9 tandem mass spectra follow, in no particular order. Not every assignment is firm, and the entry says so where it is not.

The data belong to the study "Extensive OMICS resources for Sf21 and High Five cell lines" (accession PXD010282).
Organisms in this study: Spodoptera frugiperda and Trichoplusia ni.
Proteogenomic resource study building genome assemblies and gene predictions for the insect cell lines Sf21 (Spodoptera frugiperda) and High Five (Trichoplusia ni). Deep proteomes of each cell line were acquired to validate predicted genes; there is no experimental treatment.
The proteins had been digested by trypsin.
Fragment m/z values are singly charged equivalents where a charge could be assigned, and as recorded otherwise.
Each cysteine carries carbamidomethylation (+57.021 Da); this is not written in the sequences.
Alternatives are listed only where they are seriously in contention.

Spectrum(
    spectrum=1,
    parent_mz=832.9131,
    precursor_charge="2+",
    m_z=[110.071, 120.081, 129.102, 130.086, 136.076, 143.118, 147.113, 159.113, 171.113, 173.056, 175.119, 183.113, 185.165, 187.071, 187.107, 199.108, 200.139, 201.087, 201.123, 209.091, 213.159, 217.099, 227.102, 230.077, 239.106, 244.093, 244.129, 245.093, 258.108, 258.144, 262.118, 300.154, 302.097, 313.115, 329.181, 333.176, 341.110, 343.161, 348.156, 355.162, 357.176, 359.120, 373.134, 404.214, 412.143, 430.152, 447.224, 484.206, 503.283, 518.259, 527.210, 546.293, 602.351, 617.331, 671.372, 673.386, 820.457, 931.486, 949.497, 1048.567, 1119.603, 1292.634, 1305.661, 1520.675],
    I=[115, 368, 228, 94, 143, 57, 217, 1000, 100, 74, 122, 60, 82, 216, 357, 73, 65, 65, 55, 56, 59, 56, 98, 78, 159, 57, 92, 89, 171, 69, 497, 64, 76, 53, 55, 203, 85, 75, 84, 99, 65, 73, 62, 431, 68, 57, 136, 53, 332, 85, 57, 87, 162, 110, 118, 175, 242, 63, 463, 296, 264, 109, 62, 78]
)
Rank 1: no peptide assigned

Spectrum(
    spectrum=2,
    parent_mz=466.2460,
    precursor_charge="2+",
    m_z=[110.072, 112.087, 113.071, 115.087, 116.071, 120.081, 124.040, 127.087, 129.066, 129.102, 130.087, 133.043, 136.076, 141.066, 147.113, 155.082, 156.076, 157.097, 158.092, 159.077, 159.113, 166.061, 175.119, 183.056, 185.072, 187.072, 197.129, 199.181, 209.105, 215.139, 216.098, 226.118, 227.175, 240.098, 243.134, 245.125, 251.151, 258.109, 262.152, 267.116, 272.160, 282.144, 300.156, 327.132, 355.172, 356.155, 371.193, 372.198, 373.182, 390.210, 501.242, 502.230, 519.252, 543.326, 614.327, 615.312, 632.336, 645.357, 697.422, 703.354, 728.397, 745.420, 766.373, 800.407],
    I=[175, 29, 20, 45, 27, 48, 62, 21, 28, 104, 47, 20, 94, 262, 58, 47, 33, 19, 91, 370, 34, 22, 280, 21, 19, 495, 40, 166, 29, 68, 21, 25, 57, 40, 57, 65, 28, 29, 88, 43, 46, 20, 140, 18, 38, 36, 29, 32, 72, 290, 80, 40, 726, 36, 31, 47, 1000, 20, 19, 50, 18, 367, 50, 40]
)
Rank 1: GEILEQSR
Estimated confidence: 95%
Fragment assignments:
mz,ion
112.087,imm R-NH3
158.092,y1-NH3
159.077,a2
175.119,y1
187.072,b2
199.181,int(IL-CO)
215.139,int(EI-CO)
216.098,int(QS)
227.175,int(IL)
240.098,int(EQ-H2O)
243.134,int(EI)
245.125,y2-NH3
258.109,int(EQ)
262.152,y2
272.160,a3
282.144,b3-H2O
300.156,b3
371.193,int(LEQ)
372.198,y3-H2O
373.182,y3-NH3
390.210,y3
501.242,y4-H2O
502.230,y4-NH3
519.252,y4
614.327,y5-H2O
615.312,y5-NH3
632.336,y5
728.397,y6-NH3
745.420,y6

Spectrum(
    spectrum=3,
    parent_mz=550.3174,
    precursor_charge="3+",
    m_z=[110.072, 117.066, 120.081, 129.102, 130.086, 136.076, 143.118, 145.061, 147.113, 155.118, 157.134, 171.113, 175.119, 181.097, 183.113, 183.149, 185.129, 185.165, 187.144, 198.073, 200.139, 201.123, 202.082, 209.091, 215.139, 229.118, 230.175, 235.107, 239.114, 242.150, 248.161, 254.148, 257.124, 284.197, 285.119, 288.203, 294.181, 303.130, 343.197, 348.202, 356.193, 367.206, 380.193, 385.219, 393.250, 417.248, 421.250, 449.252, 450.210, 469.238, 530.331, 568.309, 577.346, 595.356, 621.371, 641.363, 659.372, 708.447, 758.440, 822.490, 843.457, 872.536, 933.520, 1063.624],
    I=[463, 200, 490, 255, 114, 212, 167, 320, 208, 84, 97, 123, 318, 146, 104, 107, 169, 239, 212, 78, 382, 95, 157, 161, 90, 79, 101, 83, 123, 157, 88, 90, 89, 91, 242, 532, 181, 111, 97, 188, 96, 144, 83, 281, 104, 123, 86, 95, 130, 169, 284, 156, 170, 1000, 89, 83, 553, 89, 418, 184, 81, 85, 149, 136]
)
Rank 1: SGGTIAVLQNIPLHTK
Estimated confidence: 98%
Fragment assignments:
mz,ion
110.072,imm H
117.066,a2
129.102,y1-H2O
130.086,y1-NH3
145.061,b2
147.113,y1
202.082,b3
248.161,y2
284.197,int(IAV)
285.119,b4-H2O
303.130,b4
343.197,int(GTIA)
348.202,int(PLH)
356.193,int(LQN)
367.206,y3-H2O
385.219,y3
449.252,int(PLHT)
469.238,b6-H2O
568.309,b7-H2O
577.346,y5-H2O
595.356,y5
708.447,y6
822.490,y7
933.520,y8-NH3
1063.624,y9

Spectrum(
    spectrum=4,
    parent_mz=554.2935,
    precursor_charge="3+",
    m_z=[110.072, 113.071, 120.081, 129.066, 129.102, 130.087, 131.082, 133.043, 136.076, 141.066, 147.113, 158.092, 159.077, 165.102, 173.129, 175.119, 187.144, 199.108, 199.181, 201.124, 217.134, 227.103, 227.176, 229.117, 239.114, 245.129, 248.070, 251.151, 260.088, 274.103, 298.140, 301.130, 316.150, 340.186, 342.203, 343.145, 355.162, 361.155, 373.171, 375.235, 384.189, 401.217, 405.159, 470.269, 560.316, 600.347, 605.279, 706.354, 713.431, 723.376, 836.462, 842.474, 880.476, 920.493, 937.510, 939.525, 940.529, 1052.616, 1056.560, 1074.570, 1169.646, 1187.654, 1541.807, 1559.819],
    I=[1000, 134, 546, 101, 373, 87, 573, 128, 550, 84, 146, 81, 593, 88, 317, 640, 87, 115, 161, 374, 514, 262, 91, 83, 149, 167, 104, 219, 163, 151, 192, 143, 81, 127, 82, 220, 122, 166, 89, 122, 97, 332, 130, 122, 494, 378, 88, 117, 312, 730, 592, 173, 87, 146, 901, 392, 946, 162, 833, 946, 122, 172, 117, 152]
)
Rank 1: unknown

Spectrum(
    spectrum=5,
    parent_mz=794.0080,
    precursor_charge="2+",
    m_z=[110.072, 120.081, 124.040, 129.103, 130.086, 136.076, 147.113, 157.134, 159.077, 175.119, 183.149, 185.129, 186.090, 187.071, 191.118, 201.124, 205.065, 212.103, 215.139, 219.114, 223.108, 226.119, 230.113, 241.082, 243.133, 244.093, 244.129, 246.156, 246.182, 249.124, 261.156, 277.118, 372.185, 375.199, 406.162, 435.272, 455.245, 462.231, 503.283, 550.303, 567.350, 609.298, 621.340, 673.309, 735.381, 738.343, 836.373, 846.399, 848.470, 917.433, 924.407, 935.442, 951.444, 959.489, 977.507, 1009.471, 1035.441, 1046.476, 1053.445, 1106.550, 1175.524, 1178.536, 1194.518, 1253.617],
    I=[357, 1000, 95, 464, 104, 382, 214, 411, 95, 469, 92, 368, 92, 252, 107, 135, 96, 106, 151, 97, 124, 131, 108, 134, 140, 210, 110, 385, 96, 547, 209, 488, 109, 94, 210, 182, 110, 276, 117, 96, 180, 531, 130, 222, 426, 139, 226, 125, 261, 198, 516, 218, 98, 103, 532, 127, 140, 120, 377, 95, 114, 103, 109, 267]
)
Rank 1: unassigned

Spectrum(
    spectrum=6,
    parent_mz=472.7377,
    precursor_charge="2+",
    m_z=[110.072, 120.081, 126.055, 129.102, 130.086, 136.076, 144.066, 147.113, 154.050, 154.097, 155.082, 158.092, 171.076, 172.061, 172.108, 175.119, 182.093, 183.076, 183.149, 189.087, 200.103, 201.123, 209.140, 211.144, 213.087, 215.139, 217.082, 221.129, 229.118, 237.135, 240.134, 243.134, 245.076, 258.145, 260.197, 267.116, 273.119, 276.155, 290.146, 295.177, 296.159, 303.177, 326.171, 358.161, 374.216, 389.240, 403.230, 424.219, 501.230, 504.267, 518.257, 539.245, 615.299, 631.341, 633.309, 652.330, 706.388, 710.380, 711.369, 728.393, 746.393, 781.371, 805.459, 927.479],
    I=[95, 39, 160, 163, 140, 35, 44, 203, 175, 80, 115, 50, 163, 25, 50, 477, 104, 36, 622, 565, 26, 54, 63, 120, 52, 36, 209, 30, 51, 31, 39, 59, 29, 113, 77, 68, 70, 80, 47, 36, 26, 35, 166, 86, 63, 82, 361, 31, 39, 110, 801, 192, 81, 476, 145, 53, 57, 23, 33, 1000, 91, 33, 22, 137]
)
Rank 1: SEPIDIDR
Estimated confidence: 98%
Fragment assignments:
mz,ion
158.092,y1-NH3
175.119,y1
183.149,int(PI-CO)
189.087,a2
201.123,int(ID-CO)
211.144,int(PI)
217.082,b2
229.118,int(ID)
273.119,y2-NH3
290.146,y2
326.171,int(PID)
403.230,y3
501.230,y4-NH3
518.257,y4
631.341,y5
710.380,y6-H2O
711.369,y6-NH3
728.393,y6

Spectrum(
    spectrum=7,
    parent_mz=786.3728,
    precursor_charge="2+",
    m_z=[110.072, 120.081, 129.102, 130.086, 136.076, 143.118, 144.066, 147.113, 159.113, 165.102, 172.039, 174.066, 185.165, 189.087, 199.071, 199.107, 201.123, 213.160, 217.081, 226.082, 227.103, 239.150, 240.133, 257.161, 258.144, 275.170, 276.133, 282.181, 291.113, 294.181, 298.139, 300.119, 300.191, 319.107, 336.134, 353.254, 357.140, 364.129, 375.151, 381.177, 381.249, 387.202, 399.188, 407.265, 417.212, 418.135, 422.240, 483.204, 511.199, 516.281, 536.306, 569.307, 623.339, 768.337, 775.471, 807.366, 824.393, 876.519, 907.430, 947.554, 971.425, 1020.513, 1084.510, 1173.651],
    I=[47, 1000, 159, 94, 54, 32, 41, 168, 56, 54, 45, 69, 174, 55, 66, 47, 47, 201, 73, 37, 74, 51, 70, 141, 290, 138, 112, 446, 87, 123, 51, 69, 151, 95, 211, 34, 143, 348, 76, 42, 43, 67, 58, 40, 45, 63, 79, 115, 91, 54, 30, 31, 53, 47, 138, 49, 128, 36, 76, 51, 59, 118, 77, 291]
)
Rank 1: unknown

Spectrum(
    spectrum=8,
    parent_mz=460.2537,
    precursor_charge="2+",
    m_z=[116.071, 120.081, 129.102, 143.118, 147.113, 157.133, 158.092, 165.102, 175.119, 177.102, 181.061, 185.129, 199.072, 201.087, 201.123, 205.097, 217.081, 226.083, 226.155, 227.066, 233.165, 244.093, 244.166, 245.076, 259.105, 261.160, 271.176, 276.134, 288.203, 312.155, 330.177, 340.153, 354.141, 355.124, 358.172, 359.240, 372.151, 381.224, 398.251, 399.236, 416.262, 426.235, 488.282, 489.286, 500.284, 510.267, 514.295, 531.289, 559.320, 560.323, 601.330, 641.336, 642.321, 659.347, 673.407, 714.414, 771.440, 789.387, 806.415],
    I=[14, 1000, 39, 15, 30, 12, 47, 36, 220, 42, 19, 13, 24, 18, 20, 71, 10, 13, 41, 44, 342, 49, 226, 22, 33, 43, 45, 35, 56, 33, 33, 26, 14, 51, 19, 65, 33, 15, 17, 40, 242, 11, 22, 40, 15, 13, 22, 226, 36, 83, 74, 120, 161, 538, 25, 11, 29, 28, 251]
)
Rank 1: LFQDQLR
Estimated confidence: 98%
Fragment assignments:
mz,ion
120.081,imm F
158.092,y1-NH3
175.119,y1
233.165,a2
244.093,int(QD)
261.160,b2
271.176,y2-NH3
276.134,int(FQ)
288.203,y2
330.177,y5++
372.151,int(QDQ)
398.251,y3-H2O
399.236,y3-NH3
416.262,y3
531.289,y4
641.336,y5-H2O
642.321,y5-NH3
659.347,y5
789.387,y6-NH3
806.415,y6

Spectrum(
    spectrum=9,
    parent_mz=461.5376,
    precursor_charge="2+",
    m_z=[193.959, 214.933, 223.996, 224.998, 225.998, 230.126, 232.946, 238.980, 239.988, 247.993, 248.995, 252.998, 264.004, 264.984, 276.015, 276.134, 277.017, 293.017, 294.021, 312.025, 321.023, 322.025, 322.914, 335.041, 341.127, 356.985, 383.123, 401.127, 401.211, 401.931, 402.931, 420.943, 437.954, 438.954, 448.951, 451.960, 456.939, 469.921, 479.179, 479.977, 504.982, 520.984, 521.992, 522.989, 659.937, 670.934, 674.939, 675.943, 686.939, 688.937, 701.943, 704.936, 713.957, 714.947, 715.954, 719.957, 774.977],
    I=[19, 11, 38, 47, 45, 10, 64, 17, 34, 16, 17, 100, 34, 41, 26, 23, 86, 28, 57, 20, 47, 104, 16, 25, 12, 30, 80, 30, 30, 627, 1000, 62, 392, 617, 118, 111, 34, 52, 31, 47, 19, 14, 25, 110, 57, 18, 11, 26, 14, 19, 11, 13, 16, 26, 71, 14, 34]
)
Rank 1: no confident match